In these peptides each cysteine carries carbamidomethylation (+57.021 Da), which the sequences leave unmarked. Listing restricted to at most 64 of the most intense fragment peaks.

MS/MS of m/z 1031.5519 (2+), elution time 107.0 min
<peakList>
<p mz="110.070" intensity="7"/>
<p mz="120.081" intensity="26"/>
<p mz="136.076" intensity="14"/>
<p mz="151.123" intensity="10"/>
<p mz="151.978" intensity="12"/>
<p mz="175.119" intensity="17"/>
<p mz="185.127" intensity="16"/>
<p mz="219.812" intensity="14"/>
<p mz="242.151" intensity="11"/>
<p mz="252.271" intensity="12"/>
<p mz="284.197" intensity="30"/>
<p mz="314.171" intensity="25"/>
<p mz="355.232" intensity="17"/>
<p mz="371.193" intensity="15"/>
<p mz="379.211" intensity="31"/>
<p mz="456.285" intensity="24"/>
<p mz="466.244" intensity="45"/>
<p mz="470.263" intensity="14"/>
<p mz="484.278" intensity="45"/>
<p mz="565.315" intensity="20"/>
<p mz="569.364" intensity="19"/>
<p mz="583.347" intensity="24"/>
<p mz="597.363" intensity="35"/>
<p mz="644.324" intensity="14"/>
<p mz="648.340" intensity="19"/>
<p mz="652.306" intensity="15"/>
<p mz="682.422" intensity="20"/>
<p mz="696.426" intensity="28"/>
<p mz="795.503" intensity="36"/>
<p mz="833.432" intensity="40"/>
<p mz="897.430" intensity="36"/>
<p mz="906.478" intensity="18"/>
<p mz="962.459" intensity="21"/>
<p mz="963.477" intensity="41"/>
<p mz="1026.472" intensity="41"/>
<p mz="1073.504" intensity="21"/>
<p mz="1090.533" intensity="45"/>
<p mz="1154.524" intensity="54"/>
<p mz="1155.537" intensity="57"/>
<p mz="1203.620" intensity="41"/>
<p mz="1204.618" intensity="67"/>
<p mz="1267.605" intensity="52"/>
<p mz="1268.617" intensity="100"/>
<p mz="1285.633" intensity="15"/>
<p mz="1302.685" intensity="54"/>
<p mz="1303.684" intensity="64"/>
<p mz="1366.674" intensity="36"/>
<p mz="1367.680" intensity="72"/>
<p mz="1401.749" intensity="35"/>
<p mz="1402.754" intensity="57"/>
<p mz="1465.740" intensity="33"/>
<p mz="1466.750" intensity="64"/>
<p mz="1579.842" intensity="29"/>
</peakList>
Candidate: GLLAEIVVLQEGQM[Oxidation]VSGFR [high]
PTMs: oxidation on M14
Formula: C91H152N24O28S
Monoisotopic mass: 2061.0929 Da
Precursor error: -1.8 ppm
Bond coverage: 13 of 18
Taxon: Toxoplasma gondii
Precursor neutral mass: 2061.089 Da
Residues the ladder does not order: G1-L3, G12-M14, G17-F18
Matched peaks:
y12-CH4SO+i 1303.684
y10+i 1155.537
y13-CH4SO+i 1402.754
y10 1154.524
y12-CH4SO 1302.685
y11 1267.605
y4 466.244
y10-CH4SO 1090.533
b5 484.278
y11-CH4SO 1203.620
y9 1026.472
y8-CH4SO 833.432
y12 1366.674
y8 897.430
b8 795.503
b6 597.363
y13-CH4SO 1401.749
y13 1465.740
y3 379.211
b3 284.197
b15-NH3 1579.842
b7 696.426
Imm-F 120.081
LAE internal 314.171
a5 456.285
y5 565.315
a6 569.364
b4 355.232
y1 175.119
LQE internal 371.193
VLQE internal 470.263

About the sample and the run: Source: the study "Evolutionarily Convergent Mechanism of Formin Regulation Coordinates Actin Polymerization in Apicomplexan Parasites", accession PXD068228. The origin of the sample is Toxoplasma gondii ME49. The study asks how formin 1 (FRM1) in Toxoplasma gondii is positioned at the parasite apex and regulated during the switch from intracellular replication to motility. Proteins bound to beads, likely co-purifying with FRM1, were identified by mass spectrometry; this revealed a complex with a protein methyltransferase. Experimental condition: strain: ME49; extract: in-gel tryptic digest. Protease used: trypsin. The spectra were recorded on Orbitrap Eclipse.